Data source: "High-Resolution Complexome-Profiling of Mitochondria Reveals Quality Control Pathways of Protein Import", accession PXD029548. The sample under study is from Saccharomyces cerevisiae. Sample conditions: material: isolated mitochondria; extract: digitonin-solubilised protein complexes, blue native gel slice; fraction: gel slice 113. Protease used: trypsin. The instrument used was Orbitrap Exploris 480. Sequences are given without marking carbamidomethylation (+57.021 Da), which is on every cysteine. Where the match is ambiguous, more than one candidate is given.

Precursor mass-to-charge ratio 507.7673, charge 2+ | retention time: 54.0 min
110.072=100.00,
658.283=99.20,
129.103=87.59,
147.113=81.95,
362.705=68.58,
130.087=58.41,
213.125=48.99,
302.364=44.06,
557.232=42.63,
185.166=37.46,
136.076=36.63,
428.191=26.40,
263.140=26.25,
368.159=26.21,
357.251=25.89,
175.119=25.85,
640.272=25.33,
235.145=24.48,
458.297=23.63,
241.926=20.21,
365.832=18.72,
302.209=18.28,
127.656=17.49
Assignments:
147.113  y1
357.251  y3
458.297  y4
362.705  y6 2+
428.191  b3
557.232  b4
658.283  b5
129.103  y1-H2O
130.087  y1-NH3
640.272  b5-H2O
263.140  a2
368.159  internal-HET
110.072  imm(H)
136.076  imm(Y)
Best match: (fo)-YVHETPLK [high]
Mods: formylation on the N-terminus | Molecular formula: C47H71N11O14 | Calculated monoisotopic mass: 1013.5182 Da | Error: +1.8 ppm | Matched intensity: 74% | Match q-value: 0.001 | Measured neutral mass: 1013.520 Da